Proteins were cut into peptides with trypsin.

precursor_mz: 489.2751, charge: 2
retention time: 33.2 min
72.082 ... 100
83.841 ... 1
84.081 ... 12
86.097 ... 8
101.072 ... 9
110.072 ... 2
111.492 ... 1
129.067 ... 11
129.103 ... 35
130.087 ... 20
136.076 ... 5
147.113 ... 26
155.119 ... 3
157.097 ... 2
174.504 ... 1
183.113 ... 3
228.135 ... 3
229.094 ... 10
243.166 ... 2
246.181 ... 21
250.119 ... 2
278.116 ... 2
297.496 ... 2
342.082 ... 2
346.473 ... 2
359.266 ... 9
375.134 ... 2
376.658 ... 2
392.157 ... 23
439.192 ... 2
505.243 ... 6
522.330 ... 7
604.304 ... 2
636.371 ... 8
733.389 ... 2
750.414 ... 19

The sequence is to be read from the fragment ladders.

At charge 2+, a precursor m/z of 489.2751 gives a neutral mass of 976.536 Da.

y series, read from the C-terminus, starting from water plus a proton (19.018):
y1 147.113: +128.095 = K
y2 246.181: +99.068 = V
y3 359.266: +113.085 = L/I
y4 522.330: +163.064 = Y
y5 636.371: +114.041 = N
y6 750.414: +114.043 = N
From the last y ion up to MH+: 227.13 = a mass that would fit A + R, or L/I + N, or Q + V

b ladder as read from the N-terminus, with a proton (1.007) as the base:
b 129.067: +128.060 = a mass that would fit Q, or A + G
b 228.135: +99.068 = V

From these steps alone: [128.060]VNNYLVK. Leu and Ile weigh the same, so both are written L.

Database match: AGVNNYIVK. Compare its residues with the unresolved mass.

The gap of 128.060 is AG, calculated 128.059.
Whole peptide: calculated 976.534 Da, measured 976.536.

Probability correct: 0.99
Fragment assignments: y1 (147.113), y2 (246.181), y3 (359.266), y4 (522.330), y5 (636.371), y6 (750.414), b2 (129.067), b3 (228.135), y1-H2O (129.103), y1-NH3 (130.087), y6-NH3 (733.389), b5-NH3 (439.192), a2 (101.072), GV internal (157.097), NN internal (229.094), NY-CO internal (250.119), NY internal (278.116), NNY internal (392.157), NNYI internal (505.243), immonium V (72.082), immonium K-NH3 (84.081), immonium L/I (86.097), immonium Y (136.076)